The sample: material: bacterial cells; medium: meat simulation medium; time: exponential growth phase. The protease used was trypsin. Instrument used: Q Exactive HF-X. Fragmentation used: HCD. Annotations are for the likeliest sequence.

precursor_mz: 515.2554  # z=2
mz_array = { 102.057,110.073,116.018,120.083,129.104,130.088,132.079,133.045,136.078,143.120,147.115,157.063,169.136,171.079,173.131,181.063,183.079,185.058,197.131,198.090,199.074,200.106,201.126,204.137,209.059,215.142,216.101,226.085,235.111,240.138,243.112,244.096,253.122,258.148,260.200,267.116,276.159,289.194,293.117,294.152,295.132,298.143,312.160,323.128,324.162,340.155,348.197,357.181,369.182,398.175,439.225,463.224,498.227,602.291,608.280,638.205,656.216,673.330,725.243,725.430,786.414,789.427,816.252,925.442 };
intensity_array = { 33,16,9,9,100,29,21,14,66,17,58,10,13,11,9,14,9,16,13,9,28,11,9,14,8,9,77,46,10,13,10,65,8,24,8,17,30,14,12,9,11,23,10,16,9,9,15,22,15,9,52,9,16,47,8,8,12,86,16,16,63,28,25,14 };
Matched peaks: 102.057 immonium E; 129.104 y1-H2O; 130.088 y1-NH3; 136.078 immonium Y; 147.115 y1; 216.101 a2; 226.085 b2-H2O; 235.111 AY internal; 244.096 b2; 258.148 y2-H2O; 276.159 y2; 293.117 YE internal; 340.155 b3-NH3; 348.197 LAY internal; 357.181 b3; 398.175 AYY internal; 439.225 y3; 602.291 y4; 673.330 y5; 786.414 y6
Putative peptide: NELAYYEK
Probability correct: 99%
PTMs: none; Explained intensity: 59%; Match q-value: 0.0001; Observed mass: 1028.496 Da